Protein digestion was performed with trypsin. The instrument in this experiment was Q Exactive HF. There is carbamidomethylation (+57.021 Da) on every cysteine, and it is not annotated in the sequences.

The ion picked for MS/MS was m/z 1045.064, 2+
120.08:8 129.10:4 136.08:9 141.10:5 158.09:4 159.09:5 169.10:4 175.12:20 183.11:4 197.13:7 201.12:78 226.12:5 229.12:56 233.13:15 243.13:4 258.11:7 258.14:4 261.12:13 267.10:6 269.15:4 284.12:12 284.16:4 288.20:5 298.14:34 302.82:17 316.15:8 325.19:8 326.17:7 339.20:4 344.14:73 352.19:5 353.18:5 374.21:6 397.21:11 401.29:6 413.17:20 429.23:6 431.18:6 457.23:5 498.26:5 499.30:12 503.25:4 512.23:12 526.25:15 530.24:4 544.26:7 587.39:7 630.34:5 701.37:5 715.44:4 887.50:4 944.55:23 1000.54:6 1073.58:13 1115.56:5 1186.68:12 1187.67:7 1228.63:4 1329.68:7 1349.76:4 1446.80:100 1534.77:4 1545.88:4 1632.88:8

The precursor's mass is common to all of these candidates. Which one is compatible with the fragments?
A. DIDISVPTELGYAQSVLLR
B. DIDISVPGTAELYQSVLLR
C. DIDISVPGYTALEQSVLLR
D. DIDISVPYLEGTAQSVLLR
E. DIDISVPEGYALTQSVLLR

Candidate D.

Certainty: almost certain, 99%
Peak annotations: imm Y = 136.08; y1-NH3 = 158.09; y1 = 175.12; internal VP = 197.13; a2 = 201.12; b2 = 229.12; internal PY-CO = 233.13; internal LE = 243.13; internal PY = 261.12; internal SVP = 284.16; y2 = 288.20; a3 = 316.15; b3 = 344.14; internal PYL = 374.21; y3 = 401.29; a4 = 429.23; b4 = 457.23; internal PYLE = 503.25; b5-H2O = 526.25; b5 = 544.26; y5 = 587.39; y6 = 715.44; y9 = 944.55; y10 = 1073.58; y11 = 1186.68; y12 = 1349.76; y13 = 1446.80; y14 = 1545.88; y15 = 1632.88